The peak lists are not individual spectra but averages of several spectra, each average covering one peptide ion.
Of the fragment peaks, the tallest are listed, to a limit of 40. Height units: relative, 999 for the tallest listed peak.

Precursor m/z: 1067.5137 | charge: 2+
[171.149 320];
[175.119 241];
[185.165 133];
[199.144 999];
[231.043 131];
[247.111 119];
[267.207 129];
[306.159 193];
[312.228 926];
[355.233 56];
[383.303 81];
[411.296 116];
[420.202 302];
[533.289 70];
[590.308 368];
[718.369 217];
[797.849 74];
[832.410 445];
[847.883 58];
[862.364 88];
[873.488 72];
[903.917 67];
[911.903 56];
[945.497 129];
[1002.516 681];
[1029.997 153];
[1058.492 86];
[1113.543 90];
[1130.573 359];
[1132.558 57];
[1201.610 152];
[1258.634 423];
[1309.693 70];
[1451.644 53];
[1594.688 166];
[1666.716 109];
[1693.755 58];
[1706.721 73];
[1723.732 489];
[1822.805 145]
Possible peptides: {"VVIVGC(+305.07)GAQGLNQGLNMR": 0.99}
Formula: C86H148N28O29S3 | Matched intensity: 82% | Bond coverage: 16 of 17 | Source protein: Ketol-acid reductoisomerase (NADP(+)) (ilvC, P05793) | Protein positions: 40-57 | Order not shown by the fragments: none
Assigned peaks: 175.119 -> y1 +R | 306.159 -> y2 +M | 420.202 -> y3 +N | 533.289 -> y4 +L | 590.308 -> y5 +G | 718.369 -> y6 +Q | 832.410 -> y7 +N | 945.497 -> y8 +L | 1002.516 -> y9 +G | 1130.573 -> y10 +Q | 1201.610 -> y11 +A | 1258.634 -> y12 +G | 1666.716 -> y13 +C(+305.07) | 1723.732 -> y14 +G | 862.364 -> y14++ | 1822.805 -> y15 +V | 911.903 -> y15++ | 199.144 -> b2 +VV | 312.228 -> b3 +I | 411.296 -> b4 +V | 1113.543 -> y10-NH3 | 171.149 -> a2 | 383.303 -> a4

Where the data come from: Organism: Escherichia coli. Fragmentation by HCD.